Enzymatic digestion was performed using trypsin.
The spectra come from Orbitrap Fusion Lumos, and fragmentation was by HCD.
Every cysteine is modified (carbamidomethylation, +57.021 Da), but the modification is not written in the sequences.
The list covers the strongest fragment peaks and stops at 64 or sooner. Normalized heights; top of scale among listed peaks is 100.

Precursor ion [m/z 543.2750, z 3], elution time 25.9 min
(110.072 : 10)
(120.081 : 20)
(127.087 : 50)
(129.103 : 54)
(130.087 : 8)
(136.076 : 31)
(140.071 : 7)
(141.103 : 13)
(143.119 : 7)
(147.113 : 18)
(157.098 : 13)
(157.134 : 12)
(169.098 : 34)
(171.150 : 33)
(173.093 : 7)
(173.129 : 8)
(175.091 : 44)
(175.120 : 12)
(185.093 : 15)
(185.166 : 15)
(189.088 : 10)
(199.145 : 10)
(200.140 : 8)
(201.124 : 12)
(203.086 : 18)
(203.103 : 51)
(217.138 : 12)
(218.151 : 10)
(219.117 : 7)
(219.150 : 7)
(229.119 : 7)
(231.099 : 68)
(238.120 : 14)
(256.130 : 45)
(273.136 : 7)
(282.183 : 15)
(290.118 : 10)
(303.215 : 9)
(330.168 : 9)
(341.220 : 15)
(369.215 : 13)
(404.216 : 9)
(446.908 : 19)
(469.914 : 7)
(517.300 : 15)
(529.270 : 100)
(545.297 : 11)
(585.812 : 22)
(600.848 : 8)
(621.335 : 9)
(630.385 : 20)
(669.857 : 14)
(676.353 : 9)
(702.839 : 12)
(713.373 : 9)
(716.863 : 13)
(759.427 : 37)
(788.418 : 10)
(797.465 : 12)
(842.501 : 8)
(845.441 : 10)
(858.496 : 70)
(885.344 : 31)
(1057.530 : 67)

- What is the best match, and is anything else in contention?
  AMSPAIPADNDLEKR
Chance of being right: 99%

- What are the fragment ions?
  [(175.091, "a2"), (175.120, "y1"), (203.086, "b2"), (238.120, "int SPA-H2O"), (256.130, "int SPA"), (282.183, "int PAI"), (290.118, "b3"), (303.215, "y2"), (369.215, "int SPAI"), (446.908, "y12^3"), (529.270, "y9^2"), (585.812, "y10^2"), (621.335, "y11^2"), (669.857, "y12^2"), (713.373, "y13^2"), (1057.530, "y9")]